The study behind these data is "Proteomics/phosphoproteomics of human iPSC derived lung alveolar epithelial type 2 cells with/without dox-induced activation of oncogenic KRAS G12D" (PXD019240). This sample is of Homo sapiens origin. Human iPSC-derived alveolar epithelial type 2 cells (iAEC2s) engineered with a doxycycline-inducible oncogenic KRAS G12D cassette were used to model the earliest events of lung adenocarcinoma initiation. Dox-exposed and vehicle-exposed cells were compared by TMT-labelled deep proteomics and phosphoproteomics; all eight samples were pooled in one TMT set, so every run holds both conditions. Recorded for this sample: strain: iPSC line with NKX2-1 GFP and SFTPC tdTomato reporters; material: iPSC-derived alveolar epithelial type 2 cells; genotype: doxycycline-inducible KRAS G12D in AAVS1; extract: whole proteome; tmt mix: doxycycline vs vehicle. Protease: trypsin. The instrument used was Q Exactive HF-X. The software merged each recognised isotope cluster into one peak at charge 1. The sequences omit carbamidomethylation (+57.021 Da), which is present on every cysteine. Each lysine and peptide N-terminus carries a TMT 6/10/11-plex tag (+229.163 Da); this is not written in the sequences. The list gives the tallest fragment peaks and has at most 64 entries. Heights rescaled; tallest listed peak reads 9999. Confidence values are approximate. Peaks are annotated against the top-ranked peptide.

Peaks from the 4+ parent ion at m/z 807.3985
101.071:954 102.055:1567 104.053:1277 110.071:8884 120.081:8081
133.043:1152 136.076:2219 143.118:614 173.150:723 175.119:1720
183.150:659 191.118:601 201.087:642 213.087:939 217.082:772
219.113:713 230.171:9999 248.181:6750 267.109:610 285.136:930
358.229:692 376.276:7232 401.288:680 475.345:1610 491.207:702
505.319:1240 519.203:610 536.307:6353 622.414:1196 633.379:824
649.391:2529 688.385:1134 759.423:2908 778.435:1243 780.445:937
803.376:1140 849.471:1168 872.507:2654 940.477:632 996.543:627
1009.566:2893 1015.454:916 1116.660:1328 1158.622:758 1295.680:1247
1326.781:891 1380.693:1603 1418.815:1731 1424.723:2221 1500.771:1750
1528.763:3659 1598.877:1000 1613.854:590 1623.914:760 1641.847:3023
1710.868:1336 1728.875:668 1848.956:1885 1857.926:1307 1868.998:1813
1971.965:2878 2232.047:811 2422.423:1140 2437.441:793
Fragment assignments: 101.071 imm(Q), 102.055 imm(E), 104.053 imm(M), 110.071 imm(H), 120.081 imm(F), 133.043 imm(C(cam)), 191.118 internal-FA-28, 201.087 internal-AE, 217.082 internal-SE, 219.113 internal-FA, 230.171 intact tag, 376.276 y(1), 519.203 internal-PGCGF, 536.307 y(2), 649.391 y(3), 688.385 b(5), 759.423 b(6), 778.435 y(4), 849.471 y(5), 872.507 b(7), 996.543 y(6), 1009.566 b(8), 1380.693 b(12)
Ranking: {"TSAAQAIHPGCGFLSENMEFAELCK": "90%"}
Molecular formula: C134[13C]8H222N34[15N]2O43S3
Calculated mass: 3225.5663 Da
Precursor mass error: -0.4 ppm
Share of listed intensity explained: 53%
Cleavages seen: 11 of 24
Source protein: Methylcrotonoyl-CoA carboxylase subunit alpha, mitochondrial (MCCC1, Q96RQ3)
Measured neutral mass: 3225.565 Da